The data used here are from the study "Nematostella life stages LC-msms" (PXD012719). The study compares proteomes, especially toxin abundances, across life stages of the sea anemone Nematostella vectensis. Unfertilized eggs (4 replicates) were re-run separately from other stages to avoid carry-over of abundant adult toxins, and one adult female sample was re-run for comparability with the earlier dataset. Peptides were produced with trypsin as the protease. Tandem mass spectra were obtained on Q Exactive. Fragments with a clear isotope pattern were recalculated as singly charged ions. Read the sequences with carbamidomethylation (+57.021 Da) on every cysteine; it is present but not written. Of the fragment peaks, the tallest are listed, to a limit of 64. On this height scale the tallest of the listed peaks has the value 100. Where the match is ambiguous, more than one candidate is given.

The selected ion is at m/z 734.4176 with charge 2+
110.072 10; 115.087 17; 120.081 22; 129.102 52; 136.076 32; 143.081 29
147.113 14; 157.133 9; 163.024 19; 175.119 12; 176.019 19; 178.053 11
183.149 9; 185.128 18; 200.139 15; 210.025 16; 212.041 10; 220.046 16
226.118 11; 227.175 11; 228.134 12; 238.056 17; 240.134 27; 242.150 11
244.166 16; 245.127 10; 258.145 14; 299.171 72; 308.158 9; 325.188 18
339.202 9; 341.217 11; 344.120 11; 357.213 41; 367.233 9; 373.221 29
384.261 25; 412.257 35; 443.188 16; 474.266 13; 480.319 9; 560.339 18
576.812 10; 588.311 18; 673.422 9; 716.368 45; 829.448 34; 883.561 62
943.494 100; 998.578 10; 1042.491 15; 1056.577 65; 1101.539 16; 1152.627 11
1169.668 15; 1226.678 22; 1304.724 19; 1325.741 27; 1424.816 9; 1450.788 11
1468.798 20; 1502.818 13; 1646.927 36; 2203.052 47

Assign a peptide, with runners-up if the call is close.
#1 LANLLNLQNTPTR | very strong

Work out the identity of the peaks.
a2 = 157.133; y1 = 175.119; b2 = 185.128; b3 = 299.171; int NLL = 341.217; y3 = 373.221; a4 = 384.261; b4 = 412.257; y4 = 474.266; y5 = 588.311; y6 = 716.368; y7 = 829.448; y8 = 943.494; y9 = 1056.577; y10-NH3 = 1152.627; y10 = 1169.668

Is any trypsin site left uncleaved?
No missed sites.

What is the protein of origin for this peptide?
Eukaryotic translation initiation factor 3 subunit A (v1g190699, A7SK48), residues 363 to 375.

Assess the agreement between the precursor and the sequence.
By calculation the m/z is 734.4175, which means an error of +0.1 ppm.

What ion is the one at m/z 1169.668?
The peak at m/z 1169.668 is assigned to y10, which represents the last 10 residues (LLNLQNTPTR), charge 1+.